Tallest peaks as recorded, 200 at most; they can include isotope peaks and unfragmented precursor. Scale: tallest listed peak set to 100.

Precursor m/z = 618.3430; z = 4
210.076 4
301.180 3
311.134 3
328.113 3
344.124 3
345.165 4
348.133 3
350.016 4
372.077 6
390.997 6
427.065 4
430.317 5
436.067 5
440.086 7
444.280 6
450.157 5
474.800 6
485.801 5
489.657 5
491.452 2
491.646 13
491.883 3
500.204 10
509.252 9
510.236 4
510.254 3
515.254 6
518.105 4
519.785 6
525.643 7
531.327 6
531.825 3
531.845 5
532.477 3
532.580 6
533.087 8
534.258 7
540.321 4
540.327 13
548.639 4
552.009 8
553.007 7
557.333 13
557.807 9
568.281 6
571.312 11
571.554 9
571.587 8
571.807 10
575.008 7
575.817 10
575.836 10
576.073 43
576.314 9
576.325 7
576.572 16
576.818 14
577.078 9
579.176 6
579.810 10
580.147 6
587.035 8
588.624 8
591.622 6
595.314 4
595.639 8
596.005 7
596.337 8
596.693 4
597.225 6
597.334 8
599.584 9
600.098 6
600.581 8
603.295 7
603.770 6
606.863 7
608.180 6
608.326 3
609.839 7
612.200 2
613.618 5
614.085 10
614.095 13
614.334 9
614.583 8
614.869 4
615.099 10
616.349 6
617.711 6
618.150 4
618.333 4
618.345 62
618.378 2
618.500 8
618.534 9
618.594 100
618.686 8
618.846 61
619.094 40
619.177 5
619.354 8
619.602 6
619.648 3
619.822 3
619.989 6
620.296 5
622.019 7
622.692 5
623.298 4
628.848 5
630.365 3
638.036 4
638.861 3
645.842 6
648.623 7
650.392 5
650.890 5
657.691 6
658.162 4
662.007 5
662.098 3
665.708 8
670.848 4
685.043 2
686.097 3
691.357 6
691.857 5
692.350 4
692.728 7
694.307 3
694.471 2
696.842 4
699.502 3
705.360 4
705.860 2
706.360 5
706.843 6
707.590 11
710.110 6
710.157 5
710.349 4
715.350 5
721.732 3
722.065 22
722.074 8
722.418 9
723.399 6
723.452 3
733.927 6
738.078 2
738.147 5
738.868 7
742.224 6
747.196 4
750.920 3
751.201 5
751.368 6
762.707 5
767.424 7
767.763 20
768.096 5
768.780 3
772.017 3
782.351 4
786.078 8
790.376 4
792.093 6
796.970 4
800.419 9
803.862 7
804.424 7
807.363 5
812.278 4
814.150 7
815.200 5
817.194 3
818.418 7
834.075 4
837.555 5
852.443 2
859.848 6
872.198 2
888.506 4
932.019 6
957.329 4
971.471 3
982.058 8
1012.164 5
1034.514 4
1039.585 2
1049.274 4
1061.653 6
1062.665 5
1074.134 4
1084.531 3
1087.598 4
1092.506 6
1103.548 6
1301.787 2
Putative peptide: AVHSNVSGQKYTHPQHIRKLLG (90%)
Chemical formula: C109H176N36O30
Explained intensity: 12%
Backbone bonds with an ion: 9 of 21
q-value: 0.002
Protein match: Malonyl-CoA-acyl carrier protein transacylase, mitochondrial (Mcat, Q8R3F5)
Taxon: Mus musculus
Stretches of unproven order: A1-V2, G8-Y11, T12-H13, P14-H16, I17-G22
Peak identities: 699.502 [y6], 1061.653 [y9], 650.392 [y11++], 888.506 [y15++], 932.019 [y16++], 692.728 [y18+++], 721.732 [y19+++], 767.424 [y20+++], 575.817 [y20++++], 509.252 [b5], 608.326 [b6], 705.360 [b13++], 723.399 [y12-NH3++], 696.842 [b13-NH3++], 614.085 [precursor-NH3++++], 618.345 [precursor++++], 510.254 [b5 isotope], 614.334 [precursor-NH3++++ isotope], 614.583 [precursor-NH3++++ 2nd isotope], 650.890 [y11++ isotope], 705.860 [b13++ isotope], 1062.665 [y9 isotope]

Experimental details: The sample analysed here came from Mus musculus. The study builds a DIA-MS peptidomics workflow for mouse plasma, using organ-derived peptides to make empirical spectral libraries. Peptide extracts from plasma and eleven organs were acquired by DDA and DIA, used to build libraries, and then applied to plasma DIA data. Protease: none. The instrument was timsTOF HT.